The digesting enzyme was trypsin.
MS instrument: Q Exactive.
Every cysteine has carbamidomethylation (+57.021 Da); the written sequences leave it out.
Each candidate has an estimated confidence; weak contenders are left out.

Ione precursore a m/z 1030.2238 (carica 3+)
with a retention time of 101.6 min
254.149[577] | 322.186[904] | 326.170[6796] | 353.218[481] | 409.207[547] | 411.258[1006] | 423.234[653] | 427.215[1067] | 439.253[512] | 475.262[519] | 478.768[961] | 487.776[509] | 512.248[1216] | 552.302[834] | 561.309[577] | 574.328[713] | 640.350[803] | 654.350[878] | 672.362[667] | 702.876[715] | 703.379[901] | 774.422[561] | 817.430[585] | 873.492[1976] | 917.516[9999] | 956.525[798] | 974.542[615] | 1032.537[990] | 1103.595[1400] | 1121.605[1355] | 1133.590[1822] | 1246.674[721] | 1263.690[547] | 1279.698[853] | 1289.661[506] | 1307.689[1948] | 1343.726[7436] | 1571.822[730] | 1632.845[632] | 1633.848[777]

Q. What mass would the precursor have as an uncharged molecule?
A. First m/z − 1.00728, then × 3: 3087.650 Da.

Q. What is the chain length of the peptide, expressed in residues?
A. The peptide has 28 residues.

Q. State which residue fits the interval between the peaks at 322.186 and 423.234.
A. The residue mass of threonine (T) is 101.048, which matches the gap of 101.048.

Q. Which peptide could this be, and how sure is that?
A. LAHTITHVTFWPIDIPITDPFVVATGAR
Reliability: 99%

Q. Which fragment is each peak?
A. {"917.516": "y9", "1343.726": "y13", "326.170": "int. PID", "873.492": "b8", "1307.689": "b11", "1133.590": "y11", "1103.595": "b10-H2O", "1121.605": "b10", "512.248": "int. WPID", "427.215": "int. PITD", "1032.537": "y10", "478.768": "b9-H2O^2+", "322.186": "b3", "703.379": "b12^2+ isotope", "654.350": "b11^2+", "552.302": "b10-H2O^2+", "956.525": "b9-H2O", "1633.848": "b14 isotope", "1571.822": "y15", "1246.674": "y12", "702.876": "b12^2+", "574.328": "y6", "672.362": "y13^2+", "423.234": "b4", "1632.845": "b14", "974.542": "b9", "561.309": "b10^2+", "774.422": "b7", "475.262": "y5", "439.253": "int. PIDI", "487.776": "b9^2+", "1289.661": "b11-H2O"}